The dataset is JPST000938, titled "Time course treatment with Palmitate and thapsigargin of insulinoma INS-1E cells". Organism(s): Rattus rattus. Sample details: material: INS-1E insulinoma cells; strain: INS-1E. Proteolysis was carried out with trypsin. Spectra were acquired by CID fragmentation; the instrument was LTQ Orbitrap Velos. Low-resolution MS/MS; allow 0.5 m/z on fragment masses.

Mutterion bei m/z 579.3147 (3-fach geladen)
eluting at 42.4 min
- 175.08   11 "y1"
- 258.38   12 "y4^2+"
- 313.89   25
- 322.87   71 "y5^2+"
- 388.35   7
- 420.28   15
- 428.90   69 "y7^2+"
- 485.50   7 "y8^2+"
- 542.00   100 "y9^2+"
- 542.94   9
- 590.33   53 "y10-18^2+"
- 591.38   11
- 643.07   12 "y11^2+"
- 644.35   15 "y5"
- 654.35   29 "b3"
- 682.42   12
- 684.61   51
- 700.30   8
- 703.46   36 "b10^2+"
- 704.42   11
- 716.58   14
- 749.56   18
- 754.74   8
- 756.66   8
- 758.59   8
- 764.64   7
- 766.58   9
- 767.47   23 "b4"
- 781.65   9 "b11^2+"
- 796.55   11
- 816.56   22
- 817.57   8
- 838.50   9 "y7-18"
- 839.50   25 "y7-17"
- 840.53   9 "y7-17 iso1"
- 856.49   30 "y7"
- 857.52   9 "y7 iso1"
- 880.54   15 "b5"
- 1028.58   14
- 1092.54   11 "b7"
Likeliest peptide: (itraq8)-M(ox)SDLIPDEALRR (0.99)
Error: -1.1 ppm
Matched intensity: 67%
Bonds covered: 8 of 11
Protein match: E3 SUMO-protein ligase NSE2 (Nsmce2, Q4V8A0)
Protein positions: 222-233
Precursor neutral mass: 1734.922 Da